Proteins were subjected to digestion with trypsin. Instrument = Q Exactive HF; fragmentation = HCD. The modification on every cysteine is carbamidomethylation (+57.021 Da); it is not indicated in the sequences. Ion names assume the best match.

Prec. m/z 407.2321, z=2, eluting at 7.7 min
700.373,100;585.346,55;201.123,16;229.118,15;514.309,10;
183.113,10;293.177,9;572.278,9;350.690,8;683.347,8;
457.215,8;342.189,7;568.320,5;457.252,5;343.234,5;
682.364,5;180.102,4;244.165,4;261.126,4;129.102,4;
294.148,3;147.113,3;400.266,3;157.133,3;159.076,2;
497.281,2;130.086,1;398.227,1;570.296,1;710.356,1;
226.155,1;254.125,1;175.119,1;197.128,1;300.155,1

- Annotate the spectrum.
  y1-18 at 129.102; y1-17 at 130.086; y1 at 147.113; a2 at 201.123; y2-18 at 226.155; b2 at 229.118; y2 at 244.165; y5(2+) at 293.177; b3 at 300.155; int. ANR at 342.189; y6(2+) at 350.690; parent-18(2+) at 398.227; y3 at 400.266; int. DANR at 457.215; y4-17 at 497.281; y4 at 514.309; y5-17 at 568.320; b5 at 570.296; y5 at 585.346; y6-18 at 682.364; y6-17 at 683.347; y6 at 700.373

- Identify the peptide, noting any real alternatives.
  #1 IDANRPK, confident, 99%

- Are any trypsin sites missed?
  The peptide contains none.

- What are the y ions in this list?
  y1, y2, y3, y4, y5 and y6.